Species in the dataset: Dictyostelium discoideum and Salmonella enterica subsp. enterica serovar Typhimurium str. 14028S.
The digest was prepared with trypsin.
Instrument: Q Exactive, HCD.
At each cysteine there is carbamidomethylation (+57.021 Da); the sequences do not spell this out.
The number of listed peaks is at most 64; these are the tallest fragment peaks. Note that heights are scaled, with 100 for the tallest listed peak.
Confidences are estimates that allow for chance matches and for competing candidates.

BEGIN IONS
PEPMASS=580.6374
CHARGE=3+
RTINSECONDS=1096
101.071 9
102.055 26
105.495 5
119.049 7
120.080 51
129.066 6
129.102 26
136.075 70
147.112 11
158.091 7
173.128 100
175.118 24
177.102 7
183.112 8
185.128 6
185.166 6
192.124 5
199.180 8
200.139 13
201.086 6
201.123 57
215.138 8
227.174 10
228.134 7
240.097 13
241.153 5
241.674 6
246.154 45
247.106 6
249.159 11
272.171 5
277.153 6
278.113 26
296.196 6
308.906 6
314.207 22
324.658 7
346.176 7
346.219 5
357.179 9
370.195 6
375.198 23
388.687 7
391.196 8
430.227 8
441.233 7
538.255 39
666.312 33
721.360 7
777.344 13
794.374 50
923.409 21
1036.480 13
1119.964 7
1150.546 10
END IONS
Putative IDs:
#1 SLILYNLEQQYEAR: near certain
Mods: none | Calculated monoisotopic mass: 1738.8890 Da | Bonds covered: 10 of 13 | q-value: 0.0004 | Taxon: Dictyostelium discoideum | Measured neutral mass: 1738.890 Da | Residues whose order the peaks leave open: S1-L2, L4-Y5, N6-L7
Labelled peaks:
| m/z | ion |
|---|---|
| 173.128 | a2 |
| 136.075 | Imm-Y |
| 201.123 | b2 |
| 794.374 | y6 |
| 246.154 | y2 |
| 538.255 | y4 |
| 666.312 | y5 |
| 102.055 | Imm-E |
| 278.113 | int. YN |
| 175.118 | y1 |
| 375.198 | y3 |
| 314.207 | b3 |
| 923.409 | y7 |
| 200.139 | int. NL-CO |
| 777.344 | y6-NH3 |
| 249.159 | int. LY-CO |
| 1150.546 | y9 |
| 227.174 | int. LI |
| 101.071 | Imm-Q |
| 199.180 | int. LI-CO |
| 391.196 | int. LYN |
| 183.112 | b2-H2O |
| 388.687 | y6-H2O++ |
| 158.091 | y1-NH3 |
| 228.134 | int. NL |
| 324.658 | y5-H2O++ |
| 296.196 | b3-H2O |
| 277.153 | int. LY |
| 201.086 | int. EA |